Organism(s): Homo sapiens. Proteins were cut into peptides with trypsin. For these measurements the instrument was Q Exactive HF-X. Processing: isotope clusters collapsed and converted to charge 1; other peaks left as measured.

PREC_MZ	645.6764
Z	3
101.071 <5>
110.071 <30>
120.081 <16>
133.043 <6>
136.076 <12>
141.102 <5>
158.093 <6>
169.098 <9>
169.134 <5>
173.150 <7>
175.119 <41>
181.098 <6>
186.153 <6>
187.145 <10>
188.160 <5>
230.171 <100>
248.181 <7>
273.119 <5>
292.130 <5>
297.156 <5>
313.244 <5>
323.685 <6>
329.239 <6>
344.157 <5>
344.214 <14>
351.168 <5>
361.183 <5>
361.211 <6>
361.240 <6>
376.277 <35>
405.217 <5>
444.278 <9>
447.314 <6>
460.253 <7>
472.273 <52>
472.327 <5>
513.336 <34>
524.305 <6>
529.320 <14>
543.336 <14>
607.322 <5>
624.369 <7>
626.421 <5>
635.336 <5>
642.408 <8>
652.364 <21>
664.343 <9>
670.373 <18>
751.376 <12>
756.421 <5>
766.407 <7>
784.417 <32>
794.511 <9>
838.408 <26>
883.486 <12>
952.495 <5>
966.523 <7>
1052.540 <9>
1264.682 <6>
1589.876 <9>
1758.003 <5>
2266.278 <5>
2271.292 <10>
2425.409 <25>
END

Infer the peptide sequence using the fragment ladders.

Precursor record: m/z 645.6764 | charge 3+ | neutral mass 1934.007 Da.

Reading the y ions from the C-terminus, with water plus a proton (19.018) as the start:
y1 175.119: +156.101 = R
y 361.183: +186.064 = a mass that would fit W, or A + D, or E + G
y 460.253: +99.070 = V
y 607.322: +147.069 = F
y 664.343: +57.021 = G
y 751.376: +87.033 = S
y 838.408: +87.032 = S
y 1052.540: +214.132 = a mass that would fit L/I + T
Between the last y ion and the whole peptide (MH+): 882.47 = a stretch of undetermined residues

We read the b series from the N-terminus, starting from a proton (1.007):
b1 344.214: +343.207 = N with the terminal +229.16
b2 472.273: +128.059 = Q
b4 670.373: +198.100 = a mass that would fit P + T
b5 784.417: +114.044 = N
b6 883.486: +99.069 = V

So far the sequence reads (tmt)-NQ<gap 198.100>NV<gap 214.132>SSGFV<gap 186.064>R, with masses in place of the unread parts.

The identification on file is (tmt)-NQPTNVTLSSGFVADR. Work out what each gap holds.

- PT: calculated 198.100, observed 198.100
- TL: calculated 214.132, observed 214.132
- AD: calculated 186.064, observed 186.064
Total: 1934.006 Da calculated, 1934.007 Da from the precursor.

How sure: 99%
Annotated peaks:
- imm. Q, 101.071
- imm. F, 120.081
- y1-NH3, 158.093
- y1, 175.119
- y3^2, 181.098
- tag ion, 230.171
- y2-NH3, 273.119
- internal-SGF, 292.130
- y3-NH3, 344.157
- b1, 344.214
- y3, 361.183
- a2, 444.278
- y4, 460.253
- b2, 472.273
- y5, 607.322
- b4-H2O, 652.364
- y6, 664.343
- b4, 670.373
- y7, 751.376
- a5, 756.421
- b5-H2O, 766.407
- b5, 784.417
- y8, 838.408
- b6, 883.486
- b7-H2O, 966.523
- y10, 1052.540